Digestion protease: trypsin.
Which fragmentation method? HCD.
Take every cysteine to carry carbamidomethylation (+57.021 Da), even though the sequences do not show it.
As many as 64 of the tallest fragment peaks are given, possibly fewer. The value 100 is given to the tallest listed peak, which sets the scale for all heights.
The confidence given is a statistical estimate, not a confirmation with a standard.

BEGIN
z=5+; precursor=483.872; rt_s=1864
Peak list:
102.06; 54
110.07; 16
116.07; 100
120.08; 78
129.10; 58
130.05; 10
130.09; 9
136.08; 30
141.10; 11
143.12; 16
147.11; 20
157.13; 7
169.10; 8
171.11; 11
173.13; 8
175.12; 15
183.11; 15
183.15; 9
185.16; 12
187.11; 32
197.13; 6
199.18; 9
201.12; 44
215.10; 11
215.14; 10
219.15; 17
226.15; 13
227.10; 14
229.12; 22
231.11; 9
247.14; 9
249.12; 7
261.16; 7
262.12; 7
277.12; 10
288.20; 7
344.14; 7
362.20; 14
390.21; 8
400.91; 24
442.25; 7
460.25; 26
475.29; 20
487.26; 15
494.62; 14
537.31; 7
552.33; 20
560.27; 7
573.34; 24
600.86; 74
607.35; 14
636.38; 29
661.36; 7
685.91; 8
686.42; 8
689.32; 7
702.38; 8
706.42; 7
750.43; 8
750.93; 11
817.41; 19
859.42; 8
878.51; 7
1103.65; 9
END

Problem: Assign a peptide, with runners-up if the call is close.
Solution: KPFSIEDVEVAPPKAYEVRIK (99%)

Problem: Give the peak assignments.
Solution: 102.06 is immonium E; 120.08 is immonium F; 129.10 is y1-H2O; 130.09 is y1-NH3; 136.08 is immonium Y; 147.11 is y1; 226.15 is b2; 344.14 is int. EDV; 400.91 is y10 3+; 442.25 is b4-H2O; 460.25 is b4; 552.33 is y9 2+; 573.34 is b5; 600.86 is y10 2+; 636.38 is y11 2+; 685.91 is y12 2+; 686.42 is y12 2+ M+1; 702.38 is b6; 750.43 is y13 2+; 750.93 is y13 2+ M+1; 817.41 is b7; 878.51 is y7; 1103.65 is y9

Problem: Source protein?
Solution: All-trans-retinol dehydrogenase [NAD(+)] ADH1B (ADH1B, P00325), residues 20 to 40.